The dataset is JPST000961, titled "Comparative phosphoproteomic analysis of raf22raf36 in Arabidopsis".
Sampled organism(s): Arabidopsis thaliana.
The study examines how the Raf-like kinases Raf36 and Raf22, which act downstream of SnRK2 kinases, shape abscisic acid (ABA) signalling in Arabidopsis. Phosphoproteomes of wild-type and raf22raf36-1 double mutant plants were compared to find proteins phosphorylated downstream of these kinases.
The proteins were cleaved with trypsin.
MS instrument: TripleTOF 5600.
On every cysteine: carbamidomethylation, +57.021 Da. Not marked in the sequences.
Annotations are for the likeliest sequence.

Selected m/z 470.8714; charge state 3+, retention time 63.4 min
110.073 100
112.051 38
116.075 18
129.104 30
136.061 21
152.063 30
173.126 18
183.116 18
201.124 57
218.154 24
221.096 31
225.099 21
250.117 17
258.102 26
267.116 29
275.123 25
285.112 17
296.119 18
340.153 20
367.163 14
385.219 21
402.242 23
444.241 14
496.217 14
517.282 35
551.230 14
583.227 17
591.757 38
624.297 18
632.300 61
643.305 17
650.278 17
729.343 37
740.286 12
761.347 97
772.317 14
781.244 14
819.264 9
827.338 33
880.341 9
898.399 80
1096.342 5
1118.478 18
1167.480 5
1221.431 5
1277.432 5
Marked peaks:
  402.242 y3 +QVR
  517.282 y4 +D
  632.300 y5 +D
  761.347 y6 +E
  898.399 y7 +H
  591.757 y9^2 +M(+15.99)H
  650.278 b5
  385.219 y3-17
  583.227 y9-17^2
  201.124 a2
  110.073 imm(H)
Possible identities:
  DLM(+15.99)HHEDDQVR, probability 0.99
Elemental formula: C56H87N19O22S
Theoretical neutral mass: 1409.5994 Da
Precursor mass error: -5.0 ppm
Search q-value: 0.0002
Stretches of unproven order: D1-L2, M3-H4, Q9-R11